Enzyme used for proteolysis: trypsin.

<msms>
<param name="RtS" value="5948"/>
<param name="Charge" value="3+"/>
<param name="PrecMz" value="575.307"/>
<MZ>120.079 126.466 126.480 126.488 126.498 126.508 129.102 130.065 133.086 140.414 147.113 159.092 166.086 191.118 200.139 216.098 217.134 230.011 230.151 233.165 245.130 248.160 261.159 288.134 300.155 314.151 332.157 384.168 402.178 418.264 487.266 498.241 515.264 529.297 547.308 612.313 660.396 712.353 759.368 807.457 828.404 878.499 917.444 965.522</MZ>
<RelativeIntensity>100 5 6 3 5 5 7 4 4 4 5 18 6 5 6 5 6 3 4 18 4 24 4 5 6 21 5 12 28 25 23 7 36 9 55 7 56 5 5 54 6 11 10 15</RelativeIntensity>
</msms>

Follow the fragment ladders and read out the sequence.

The precursor has m/z 575.307 and charge 3+, which gives a neutral mass of 1722.899 Da.

The y ions, taken from the C-terminus, build up from water plus a proton (19.018):
y1 147.113: +128.095 = K
y2 248.160: +101.047 = T
y4 418.264: +170.104 = a gap that could be A + V, or G + L/I
y5 547.308: +129.044 = E
y6 660.396: +113.088 = L/I
y7 807.457: +147.061 = F
y8 878.499: +71.042 = A
y9 965.522: +87.023 = S
MH+ exceeds the last y ion by 758.38, corresponding to a stretch that the mass alone does not identify

b ions: N-terminus first, starting mass one proton (1.007):
b2 288.134: +287.127 = a gap that could be M + R, or T + W
b3 402.178: +114.044 = N
b4 515.264: +113.086 = L/I
b5 612.313: +97.049 = P
b6 759.368: +147.055 = F
b8 917.444: +158.076 = a gap that could be A + S, or G + T

Sequence with mass gaps: [287.127]NLPFSAFLE[170.104]TK. I and L are not distinguished.

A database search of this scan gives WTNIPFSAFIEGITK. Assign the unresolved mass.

WT weighs 287.127, for the gap of 287.127.
GI weighs 170.106, for the gap of 170.104.
The whole peptide comes to 1722.898 Da, against 1722.899 measured.

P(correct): 0.99
Marked peaks: {"F immonium": 120.079, "y1-H2O": 129.102, "y1": 147.113, "W immonium": 159.092, "int(TN)": 216.098, "int(PF-CO)": 217.134, "y2-H2O": 230.151, "int(FI-CO)": 233.165, "int(PF)": 245.130, "y2": 248.160, "int(FI)": 261.159, "b2": 288.134, "int(IEG)": 300.155, "int(PFS-H2O)": 314.151, "int(PFS)": 332.157, "b3-H2O": 384.168, "b3": 402.178, "y4": 418.264, "a4": 487.266, "b4-NH3": 498.241, "b4": 515.264, "y5-H2O": 529.297, "y5": 547.308, "b5": 612.313, "y6": 660.396, "b6": 759.368, "y7": 807.457, "b7-H2O": 828.404, "y8": 878.499, "b8": 917.444, "y9": 965.522}